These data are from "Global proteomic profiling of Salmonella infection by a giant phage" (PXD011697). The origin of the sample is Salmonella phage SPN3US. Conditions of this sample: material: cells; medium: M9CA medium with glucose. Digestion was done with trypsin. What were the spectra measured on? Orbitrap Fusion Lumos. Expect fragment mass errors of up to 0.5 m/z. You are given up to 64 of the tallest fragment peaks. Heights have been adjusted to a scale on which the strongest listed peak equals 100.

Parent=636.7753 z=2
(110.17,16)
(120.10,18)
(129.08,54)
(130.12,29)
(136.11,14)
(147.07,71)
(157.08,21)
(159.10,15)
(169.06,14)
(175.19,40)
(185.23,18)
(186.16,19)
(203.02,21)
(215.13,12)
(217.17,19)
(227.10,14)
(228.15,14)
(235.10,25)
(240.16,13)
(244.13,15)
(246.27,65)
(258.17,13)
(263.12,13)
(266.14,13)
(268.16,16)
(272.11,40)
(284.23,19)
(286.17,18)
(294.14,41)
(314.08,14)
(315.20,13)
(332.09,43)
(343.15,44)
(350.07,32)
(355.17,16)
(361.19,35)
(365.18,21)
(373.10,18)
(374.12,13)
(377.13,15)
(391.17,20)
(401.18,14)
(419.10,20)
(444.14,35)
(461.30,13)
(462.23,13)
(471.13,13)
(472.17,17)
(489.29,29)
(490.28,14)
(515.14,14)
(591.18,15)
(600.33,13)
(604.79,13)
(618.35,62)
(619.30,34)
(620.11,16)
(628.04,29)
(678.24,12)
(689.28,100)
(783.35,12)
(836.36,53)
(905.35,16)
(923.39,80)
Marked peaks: y1 147.07, y2 246.27, y3 361.19, y4 489.29, y5 618.35, y6 689.28, y7 836.36, y8 923.39, b2 203.02, b3 350.07, y1-H2O 129.08, y3-H2O 343.15, y4-NH3 472.17, y8-H2O 905.35, b3-H2O 332.09, b4-H2O 419.10, imm(F) 120.10
Peptide matches: {"DSM[Oxidation]SFAEQDVK": 0.99}
Modifications: oxidation on M3 | Chemical formula: C52H81N13O22S | Calculated monoisotopic mass: 1271.5340 Da | Mass error: +1.6 ppm | Backbone bonds with an ion: 9 of 10 | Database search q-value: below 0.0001